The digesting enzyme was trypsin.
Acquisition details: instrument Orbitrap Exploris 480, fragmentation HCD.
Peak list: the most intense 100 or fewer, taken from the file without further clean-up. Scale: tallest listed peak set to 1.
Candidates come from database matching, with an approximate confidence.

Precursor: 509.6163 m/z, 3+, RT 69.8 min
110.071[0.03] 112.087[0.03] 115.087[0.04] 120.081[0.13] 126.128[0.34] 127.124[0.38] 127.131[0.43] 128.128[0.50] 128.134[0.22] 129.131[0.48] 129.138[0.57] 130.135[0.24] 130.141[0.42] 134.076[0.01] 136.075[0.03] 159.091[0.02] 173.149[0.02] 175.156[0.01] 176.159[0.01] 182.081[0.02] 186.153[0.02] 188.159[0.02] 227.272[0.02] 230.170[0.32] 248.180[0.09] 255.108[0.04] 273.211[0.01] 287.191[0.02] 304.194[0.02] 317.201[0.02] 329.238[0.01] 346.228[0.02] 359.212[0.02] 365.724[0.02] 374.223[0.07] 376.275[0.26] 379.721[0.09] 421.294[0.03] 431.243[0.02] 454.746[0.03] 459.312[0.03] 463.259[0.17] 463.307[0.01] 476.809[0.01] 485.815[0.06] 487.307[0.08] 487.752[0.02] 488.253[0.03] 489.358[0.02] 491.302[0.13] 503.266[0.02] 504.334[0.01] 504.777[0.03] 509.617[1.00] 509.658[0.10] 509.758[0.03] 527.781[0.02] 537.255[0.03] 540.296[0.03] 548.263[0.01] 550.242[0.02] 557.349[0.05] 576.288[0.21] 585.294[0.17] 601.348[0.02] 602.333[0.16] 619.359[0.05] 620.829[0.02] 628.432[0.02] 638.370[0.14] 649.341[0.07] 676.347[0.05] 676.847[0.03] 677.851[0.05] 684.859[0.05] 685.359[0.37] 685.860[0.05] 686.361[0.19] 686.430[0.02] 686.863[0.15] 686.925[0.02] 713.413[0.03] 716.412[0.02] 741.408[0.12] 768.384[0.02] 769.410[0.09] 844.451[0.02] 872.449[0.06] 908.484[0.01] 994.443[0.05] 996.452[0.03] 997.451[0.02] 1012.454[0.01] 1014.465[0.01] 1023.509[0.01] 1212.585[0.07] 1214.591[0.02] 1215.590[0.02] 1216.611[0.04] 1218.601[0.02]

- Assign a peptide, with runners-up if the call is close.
  (tmt)-GSIDRMFDK(tmt)
Reliability: very high

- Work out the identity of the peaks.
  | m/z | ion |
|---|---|
| 509.617 | prec^3 |
| 129.138 | reporter |
| 128.128 | reporter |
| 129.131 | reporter |
| 127.131 | reporter |
| 130.141 | reporter |
| 127.124 | reporter |
| 126.128 | reporter |
| 230.170 | cleaved tag |
| 376.275 | y1 |
| 130.135 | reporter |
| 128.134 | reporter |
| 576.288 | b8^2 |
| 463.259 | y5^2 |
| 602.333 | b4 |
| 638.370 | y3 |
| 120.081 | imm. F |
| 491.302 | y2 |
| 741.408 | b5-NH3 |
| 769.410 | y4 |
| 379.721 | b5^2 |
| 487.307 | b3 |
| 374.223 | b2 |
| 872.449 | b6-NH3 |
| 459.312 | a3 |
| 112.087 | imm. R-NH3 |
| 454.746 | y5-NH3^2 |
| 287.191 | b1 |
| 620.829 | y8^2 |
| 346.228 | a2 |
| 550.242 | internal-DRMF |
| 1023.509 | y6-NH3 |
| 908.484 | y5-NH3 |

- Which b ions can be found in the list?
  b1, b2, b3, b4, b5 and b8.

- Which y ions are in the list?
  y1, y2, y3, y4, y5 and y8.